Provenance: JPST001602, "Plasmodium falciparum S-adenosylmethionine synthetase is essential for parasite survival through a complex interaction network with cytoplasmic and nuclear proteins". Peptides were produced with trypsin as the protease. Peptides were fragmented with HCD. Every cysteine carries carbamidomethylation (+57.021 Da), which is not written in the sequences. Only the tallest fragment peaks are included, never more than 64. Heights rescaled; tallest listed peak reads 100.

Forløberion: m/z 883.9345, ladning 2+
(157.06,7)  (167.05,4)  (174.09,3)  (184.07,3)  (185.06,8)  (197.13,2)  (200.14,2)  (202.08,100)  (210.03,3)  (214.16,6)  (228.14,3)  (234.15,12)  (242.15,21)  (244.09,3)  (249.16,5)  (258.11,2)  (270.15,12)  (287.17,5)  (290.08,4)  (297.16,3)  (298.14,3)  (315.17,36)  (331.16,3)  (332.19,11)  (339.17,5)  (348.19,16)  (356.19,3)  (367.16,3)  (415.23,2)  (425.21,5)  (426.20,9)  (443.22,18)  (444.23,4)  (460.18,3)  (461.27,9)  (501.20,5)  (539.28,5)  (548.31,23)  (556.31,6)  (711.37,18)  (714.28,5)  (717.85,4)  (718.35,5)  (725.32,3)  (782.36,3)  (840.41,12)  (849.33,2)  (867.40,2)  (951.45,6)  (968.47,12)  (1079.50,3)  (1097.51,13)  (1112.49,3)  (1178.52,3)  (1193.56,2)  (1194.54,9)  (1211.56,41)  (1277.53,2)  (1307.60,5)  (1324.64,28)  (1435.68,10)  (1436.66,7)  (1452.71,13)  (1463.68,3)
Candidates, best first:
1) SNIQINEQEYSLNSK (very strong)
Monoisotopic mass: 1765.8483 Da | Precursor mass error: +3.5 ppm | Intensity explained: 83% | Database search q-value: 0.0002
Peaks accounted for: 202.08 [b2] | 1211.56 [y10] | 315.17 [b3] | 1324.64 [y11] | 548.31 [y5] | 242.15 [internal IQ] | 443.22 [b4] | 711.37 [y6] | 348.19 [y3] | 1097.51 [y9] | 1452.71 [y12] | 968.47 [y8] | 234.15 [y2] | 840.41 [y7] | 1435.68 [y12-17] | 1194.54 [y10-17] | 461.27 [y4] | 426.20 [b4-17] | 185.06 [b2-17] | 951.45 [y8-17] | 214.16 [internal IQ-28] | 556.31 [b5] | 287.17 [a3] | 1307.60 [y11-17] | 501.20 [internal NEQE] | 539.28 [b5-17] | 718.35 [y12-18^2 isotope] | 717.85 [y12-18^2] | 331.16 [y3-17] | 174.09 [a2] | 1079.50 [y9-18] | 244.09 [internal NE] | 184.07 [b2-18] | 356.19 [internal NIQ] | 228.14 [internal NI] | 298.14 [b3-17] | 297.16 [b3-18] | 415.23 [a4] | 200.14 [internal NI-28] | 258.11 [internal EQ]